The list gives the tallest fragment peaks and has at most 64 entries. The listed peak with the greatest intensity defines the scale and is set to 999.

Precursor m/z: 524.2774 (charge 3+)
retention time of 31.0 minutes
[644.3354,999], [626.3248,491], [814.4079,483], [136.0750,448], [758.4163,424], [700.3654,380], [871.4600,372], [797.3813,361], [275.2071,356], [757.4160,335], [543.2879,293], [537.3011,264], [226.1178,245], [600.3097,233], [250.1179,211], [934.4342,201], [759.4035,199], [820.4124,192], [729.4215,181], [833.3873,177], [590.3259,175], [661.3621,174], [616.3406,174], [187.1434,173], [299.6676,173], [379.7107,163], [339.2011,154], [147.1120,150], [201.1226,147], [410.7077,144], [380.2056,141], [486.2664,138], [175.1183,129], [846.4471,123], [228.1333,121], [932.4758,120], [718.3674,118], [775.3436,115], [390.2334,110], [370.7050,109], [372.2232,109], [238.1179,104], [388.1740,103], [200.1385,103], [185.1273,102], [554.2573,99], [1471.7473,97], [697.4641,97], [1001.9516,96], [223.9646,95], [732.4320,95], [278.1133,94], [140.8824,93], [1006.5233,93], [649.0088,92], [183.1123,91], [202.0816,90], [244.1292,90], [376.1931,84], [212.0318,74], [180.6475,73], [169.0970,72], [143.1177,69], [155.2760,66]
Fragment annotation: 644.3354 b_6+; 626.3248 b_6-H2O+; 814.4079 y_6+; 136.0750 Imm-Y; 700.3654 y_5+; 871.4600 b_8+; 797.3813 y_6-NH3+; 275.2071 y_2+; 757.4160 b_7+; 543.2879 b_5+; 537.3011 y_4+; 250.1179 int. NY-CO; 729.4215 a_7+; 616.3406 a_6+; 147.1120 y_1+; 486.2664 b_4+; 228.1333 int. IN; 390.2334 y_3+; 372.2232 y_3-H2O+; 200.1385 int. IN-CO; 554.2573 int. YFDK; 278.1133 int. NY; 244.1292 int. DK
Proposed sequence: DRITGTINYFDKK
Estimated confidence: 0.99
Modified residues: none | Molecular formula: C70H111N19O22 | Error: -3.0 ppm | Share of listed intensity explained: 54% | Cleavages seen: 9 of 12 | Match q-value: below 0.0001 | Protein's organism: Flavobacterium johnsoniae | Precursor neutral mass: 1569.810 Da | Order not shown by the fragments: D1-T4
Apparently also in the isolation window: LSSPATLNSR [z=2] - 175.1183 y_1+; 201.1226 b_2+; 376.1931 y_3+; 590.3259 y_5+; 661.3621 y_6+; 758.4163 y_7+; 932.4758 y_9+

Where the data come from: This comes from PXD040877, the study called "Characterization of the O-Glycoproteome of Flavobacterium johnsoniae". The sample was prepared from Flavobacterium johnsoniae UW101. Recorded for this sample: strain: UW101; extract: SDS-PAGE gel bands, trypsin digest. Cleaved with trypsin. The measurements were made on Orbitrap Fusion Lumos.